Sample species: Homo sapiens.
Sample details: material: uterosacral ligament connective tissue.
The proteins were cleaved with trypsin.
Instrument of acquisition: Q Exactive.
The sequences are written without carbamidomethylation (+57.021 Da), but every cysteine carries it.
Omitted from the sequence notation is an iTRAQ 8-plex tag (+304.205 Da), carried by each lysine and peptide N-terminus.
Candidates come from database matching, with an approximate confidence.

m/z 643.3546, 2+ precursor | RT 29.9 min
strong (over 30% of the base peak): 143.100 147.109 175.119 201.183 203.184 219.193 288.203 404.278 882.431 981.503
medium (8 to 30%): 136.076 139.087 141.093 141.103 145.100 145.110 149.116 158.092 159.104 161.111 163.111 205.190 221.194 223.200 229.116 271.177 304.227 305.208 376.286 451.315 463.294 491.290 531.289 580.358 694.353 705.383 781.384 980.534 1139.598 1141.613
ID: VTSYGGELR, 0.99
Chemical formula: C49[13C]7H92N15[15N]O18 | Precursor error: -2.7 ppm | Explained intensity: 30% | Taxon: Homo sapiens | Order not shown by the fragments: G5-E7
Labelled peaks: [(136.076, "imm Y"), (158.092, "y1-NH3"), (175.119, "y1"), (271.177, "y2-NH3"), (288.203, "y2"), (376.286, "a1"), (404.278, "b1"), (531.289, "y5"), (694.353, "y6"), (781.384, "y7"), (882.431, "y8")]